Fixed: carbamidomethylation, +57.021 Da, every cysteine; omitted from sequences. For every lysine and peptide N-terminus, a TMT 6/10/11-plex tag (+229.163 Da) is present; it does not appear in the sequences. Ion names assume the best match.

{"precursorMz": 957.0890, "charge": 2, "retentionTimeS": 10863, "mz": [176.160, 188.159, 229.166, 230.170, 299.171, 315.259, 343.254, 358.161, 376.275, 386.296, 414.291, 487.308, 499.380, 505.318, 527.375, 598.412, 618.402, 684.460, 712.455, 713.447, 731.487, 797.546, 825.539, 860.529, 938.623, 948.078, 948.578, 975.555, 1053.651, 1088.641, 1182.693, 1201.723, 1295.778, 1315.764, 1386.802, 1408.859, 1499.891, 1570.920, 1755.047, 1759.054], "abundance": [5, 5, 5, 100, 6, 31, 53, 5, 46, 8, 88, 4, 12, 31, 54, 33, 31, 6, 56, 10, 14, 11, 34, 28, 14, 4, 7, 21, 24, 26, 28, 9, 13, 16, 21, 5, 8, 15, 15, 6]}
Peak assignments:
230.170	cleaved tag
299.171	int. IAN
315.259	a1+
343.254	b1+
358.161	int. IDE
376.275	y1+
386.296	a2+
414.291	b2+
487.308	y2-H2O+
499.380	a3+
505.318	y2+
527.375	b3+
598.412	b4+
618.402	y3+
684.460	a5+
712.455	b5+
731.487	y4+
797.546	a6+
825.539	b6+
860.529	y5+
938.623	b7+
948.078	parent-H2O++
948.578	parent-NH3++
975.555	y6+
1053.651	b8+
1088.641	y7+
1182.693	b9+
1201.723	y8+
1295.778	b10+
1315.764	y9+
1386.802	y10+
1408.859	b11+
1499.891	y11+
1570.920	y12+
ID: IAIANIIDEIIEK (prob. 99%)
Modified residues: only the fixed ones; Chemical formula: C82[13C]8H155N17[15N]2O25; Calculated monoisotopic mass: 1912.1651 Da; Precursor error: -0.8 ppm; Cleavages seen: 12 of 12; Source protein: Apolipoprotein B-100 (APOB, P04114); Protein's organism: Homo sapiens; Neutral mass: 1912.163 Da; Residues whose order the peaks leave open: none

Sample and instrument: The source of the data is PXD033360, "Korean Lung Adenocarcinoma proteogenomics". Material from Homo sapiens was analysed. The sample: material: lung tissue; clinical group: never-smoker lung adenocarcinoma without EGFR or ALK alteration; extract: tryptic peptides, high-pH reversed-phase fraction, global proteome; fraction: 15. Digestion enzyme: trypsin. Spectra were acquired by HCD fragmentation; the instrument was Q Exactive.